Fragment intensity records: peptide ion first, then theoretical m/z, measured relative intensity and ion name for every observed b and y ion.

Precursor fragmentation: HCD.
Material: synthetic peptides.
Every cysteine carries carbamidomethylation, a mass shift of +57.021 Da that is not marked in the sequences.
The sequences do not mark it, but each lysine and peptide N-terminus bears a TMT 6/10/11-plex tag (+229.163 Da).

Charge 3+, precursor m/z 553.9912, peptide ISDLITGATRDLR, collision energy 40
{"mz": 175.1190, "int": 0.250} y1
{"mz": 288.2030, "int": 1.000} y2
{"mz": 343.2543, "int": 0.090} b1
{"mz": 394.7223, "int": 0.010} y7(2+)
{"mz": 403.2299, "int": 0.030} y3
{"mz": 430.2863, "int": 0.030} b2
{"mz": 445.2462, "int": 0.020} y8(2+)
{"mz": 501.7882, "int": 0.010} y9(2+)
{"mz": 545.3132, "int": 0.640} b3
{"mz": 558.3302, "int": 0.080} y10(2+)
{"mz": 559.3311, "int": 0.020} y4
{"mz": 629.3718, "int": 0.060} b10(2+)
{"mz": 658.3973, "int": 0.380} b4
{"mz": 686.8853, "int": 0.350} b11(2+)
{"mz": 743.4274, "int": 0.020} b12(2+)
{"mz": 788.4373, "int": 0.020} y7
{"mz": 889.4850, "int": 0.040} y8
{"mz": 929.5505, "int": 0.020} b7
{"mz": 1000.5876, "int": 0.020} b8
{"mz": 1002.5691, "int": 0.010} y9
{"mz": 1101.6353, "int": 0.010} b9

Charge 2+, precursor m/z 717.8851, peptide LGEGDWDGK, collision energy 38
{"mz": 343.2543, "int": 0.290} b1
{"mz": 376.2757, "int": 0.100} y1
{"mz": 400.2757, "int": 0.130} b2
{"mz": 433.2972, "int": 1.000} y2
{"mz": 529.3184, "int": 0.190} b3
{"mz": 548.3242, "int": 0.130} y3
{"mz": 586.3398, "int": 0.050} b4
{"mz": 701.3668, "int": 0.460} b5
{"mz": 734.4034, "int": 0.270} y4
{"mz": 849.4304, "int": 0.030} y5
{"mz": 887.4460, "int": 0.030} b6
{"mz": 906.4518, "int": 0.090} y6
{"mz": 1002.4730, "int": 0.240} b7
{"mz": 1035.4945, "int": 0.020} y7
{"mz": 1059.4945, "int": 0.020} b8
{"mz": 1092.5159, "int": 0.130} y8

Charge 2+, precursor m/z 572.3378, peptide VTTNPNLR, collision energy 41
{"mz": 175.1190, "int": 1.000} y1
{"mz": 288.2030, "int": 0.080} y2
{"mz": 329.2386, "int": 0.220} b1
{"mz": 430.2863, "int": 0.170} b2
{"mz": 499.2987, "int": 0.150} y4
{"mz": 531.3340, "int": 0.170} b3
{"mz": 613.3416, "int": 0.060} y5
{"mz": 645.3769, "int": 0.580} b4
{"mz": 714.3893, "int": 0.090} y6
{"mz": 815.4370, "int": 0.260} y7
{"mz": 856.4726, "int": 0.160} b6

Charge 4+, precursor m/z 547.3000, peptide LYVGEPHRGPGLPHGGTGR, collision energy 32
{"mz": 175.1190, "int": 0.180} y1
{"mz": 232.1404, "int": 0.020} y2
{"mz": 292.6486, "int": 0.350} y6(2+)
{"mz": 333.1881, "int": 0.030} y3
{"mz": 341.1750, "int": 0.140} y7(2+)
{"mz": 343.2543, "int": 0.180} b1
{"mz": 390.2096, "int": 0.130} y4
{"mz": 413.5663, "int": 0.020} b9(3+)
{"mz": 447.2310, "int": 1.000} y5
{"mz": 464.9244, "int": 0.080} b11(3+)
{"mz": 465.9166, "int": 0.060} y14(3+)
{"mz": 502.6190, "int": 0.040} b12(3+)
{"mz": 506.3176, "int": 0.220} b2
{"mz": 513.2845, "int": 0.010} b7(2+)
{"mz": 534.9700, "int": 0.010} b13(3+)
{"mz": 581.3154, "int": 0.030} y12(2+)
{"mz": 584.2899, "int": 0.430} y6
{"mz": 591.3351, "int": 0.090} b8(2+)
{"mz": 605.3860, "int": 0.110} b3
{"mz": 619.8458, "int": 0.080} b9(2+)
{"mz": 649.8448, "int": 0.020} y13(2+)
{"mz": 652.3531, "int": 0.020} b17(3+)
{"mz": 662.4075, "int": 0.190} b4
{"mz": 668.3722, "int": 0.040} b10(2+)
{"mz": 681.3427, "int": 0.190} y7
{"mz": 696.8829, "int": 0.540} b11(2+)
{"mz": 698.3713, "int": 0.170} y14(2+)
{"mz": 753.4249, "int": 0.510} b12(2+)
{"mz": 791.4501, "int": 0.340} b5
{"mz": 794.4268, "int": 0.020} y8
{"mz": 840.9375, "int": 0.050} y17(2+)
{"mz": 888.5028, "int": 0.020} b6
{"mz": 922.4692, "int": 0.050} y18(2+)
{"mz": 1005.5225, "int": 0.040} y11
{"mz": 1006.5368, "int": 0.030} b18(2+)
{"mz": 1025.5618, "int": 0.020} b7

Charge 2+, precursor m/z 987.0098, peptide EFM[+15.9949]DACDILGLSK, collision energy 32
{"mz": 359.2128, "int": 0.550} b1
{"mz": 376.2757, "int": 0.460} y1
{"mz": 463.3078, "int": 0.730} y2
{"mz": 506.2812, "int": 0.330} b2
{"mz": 576.3918, "int": 0.220} y3
{"mz": 633.4133, "int": 1.000} y4
{"mz": 653.3166, "int": 0.120} b3
{"mz": 746.4974, "int": 0.610} y5
{"mz": 768.3436, "int": 0.560} b4
{"mz": 839.3807, "int": 0.130} b5
{"mz": 859.5814, "int": 0.860} y6
{"mz": 974.6083, "int": 0.230} y7
{"mz": 999.4113, "int": 0.080} b6
{"mz": 1114.4382, "int": 0.470} b7
{"mz": 1134.6390, "int": 0.240} y8
{"mz": 1205.6761, "int": 0.780} y9
{"mz": 1227.5223, "int": 0.200} b8
{"mz": 1320.7031, "int": 0.200} y10
{"mz": 1340.6064, "int": 0.200} b9
{"mz": 1397.6278, "int": 0.110} b10
{"mz": 1467.7385, "int": 0.050} y11
{"mz": 1510.7119, "int": 0.120} b11
{"mz": 1597.7439, "int": 0.040} b12
{"mz": 1614.8069, "int": 0.070} y12

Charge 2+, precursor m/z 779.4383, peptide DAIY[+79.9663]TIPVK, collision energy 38
{"mz": 345.1971, "int": 0.520} b1
{"mz": 376.2757, "int": 0.520} y1
{"mz": 416.2343, "int": 0.400} b2
{"mz": 475.3441, "int": 0.040} y2
{"mz": 529.3184, "int": 0.220} b3
{"mz": 572.3969, "int": 1.000} y3
{"mz": 685.4810, "int": 0.080} y4
{"mz": 772.3480, "int": 0.140} b4
{"mz": 786.5287, "int": 0.080} y5
{"mz": 873.3957, "int": 0.140} b5
{"mz": 986.4797, "int": 0.120} b6
{"mz": 1029.5583, "int": 0.040} y6
{"mz": 1142.6423, "int": 0.020} y7
{"mz": 1182.6010, "int": 0.020} b8
{"mz": 1213.6794, "int": 0.040} y8

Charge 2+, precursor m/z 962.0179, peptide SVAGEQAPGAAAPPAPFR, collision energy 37
{"mz": 175.1190, "int": 0.220} y1
{"mz": 317.2022, "int": 1.000} b1
{"mz": 322.1874, "int": 0.020} y2
{"mz": 416.2707, "int": 0.840} b2
{"mz": 419.2401, "int": 0.280} y3
{"mz": 487.3078, "int": 0.600} b3
{"mz": 490.2773, "int": 0.050} y4
{"mz": 544.3292, "int": 0.310} b4
{"mz": 587.3300, "int": 0.140} y5
{"mz": 673.3718, "int": 0.690} b5
{"mz": 684.3828, "int": 0.910} y6
{"mz": 755.4199, "int": 0.210} y7
{"mz": 801.4304, "int": 0.920} b6
{"mz": 826.4570, "int": 0.140} y8
{"mz": 872.4675, "int": 0.870} b7
{"mz": 897.4941, "int": 0.070} y9
{"mz": 954.5156, "int": 0.100} y10
{"mz": 1026.5417, "int": 0.060} b9
{"mz": 1051.5684, "int": 0.980} y11
{"mz": 1097.5789, "int": 0.150} b10
{"mz": 1122.6055, "int": 0.340} y12
{"mz": 1168.6160, "int": 0.160} b11
{"mz": 1239.6531, "int": 0.200} b12
{"mz": 1250.6641, "int": 0.200} y13
{"mz": 1379.7067, "int": 0.060} y14
{"mz": 1436.7281, "int": 0.210} y15
{"mz": 1507.7653, "int": 0.200} y16
{"mz": 1606.8336, "int": 0.070} y17

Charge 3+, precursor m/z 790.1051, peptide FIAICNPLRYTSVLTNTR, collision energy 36
{"mz": 175.1190, "int": 0.050} y1
{"mz": 377.2386, "int": 0.030} b1
{"mz": 490.3227, "int": 0.020} b2
{"mz": 561.3598, "int": 0.030} b3
{"mz": 657.8813, "int": 0.010} b9(2+)
{"mz": 674.4438, "int": 0.020} b4
{"mz": 790.4418, "int": 1.000} y7
{"mz": 833.4528, "int": 0.020} b12(2+)
{"mz": 834.4745, "int": 0.010} b5
{"mz": 882.9871, "int": 0.020} b13(2+)
{"mz": 891.4894, "int": 0.020} y8
{"mz": 939.5291, "int": 0.020} b14(2+)
{"mz": 939.9963, "int": 0.040} y16(2+)
{"mz": 948.5175, "int": 0.030} b6
{"mz": 990.0529, "int": 0.010} b15(2+)
{"mz": 996.5384, "int": 0.030} y17(2+)
{"mz": 1047.0743, "int": 0.010} b16(2+)
{"mz": 1054.5527, "int": 0.030} y9
{"mz": 1097.5983, "int": 0.020} b17(2+)

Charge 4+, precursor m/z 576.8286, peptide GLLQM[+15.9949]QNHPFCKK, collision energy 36
{"mz": 287.1917, "int": 0.010} b1
{"mz": 367.2704, "int": 0.010} y2(2+)
{"mz": 376.2757, "int": 0.040} y1
{"mz": 379.9000, "int": 0.050} y5(3+)
{"mz": 400.2757, "int": 0.080} b2
{"mz": 425.5863, "int": 0.030} y6(3+)
{"mz": 447.2858, "int": 0.060} y3(2+)
{"mz": 513.3598, "int": 0.130} b3
{"mz": 520.8200, "int": 0.100} y4(2+)
{"mz": 569.3464, "int": 1.000} y5(2+)
{"mz": 584.3107, "int": 0.030} b8(2+)
{"mz": 637.8758, "int": 0.070} y6(2+)
{"mz": 641.4184, "int": 0.150} b4
{"mz": 694.8973, "int": 0.060} y7(2+)
{"mz": 758.9266, "int": 0.020} y8(2+)
{"mz": 788.4538, "int": 0.030} b5
{"mz": 916.5123, "int": 0.020} b6
{"mz": 1030.5553, "int": 0.040} b7
{"mz": 1137.6854, "int": 0.020} y5

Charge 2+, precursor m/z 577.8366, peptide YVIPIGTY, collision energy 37
{"mz": 182.0812, "int": 0.180} y1
{"mz": 283.1288, "int": 0.060} y2
{"mz": 393.2336, "int": 0.180} b1
{"mz": 492.3019, "int": 0.580} b2
{"mz": 550.2871, "int": 0.030} y5
{"mz": 605.3860, "int": 1.000} b3
{"mz": 702.4388, "int": 0.070} b4
{"mz": 815.5228, "int": 0.090} b5
{"mz": 872.5443, "int": 0.080} b6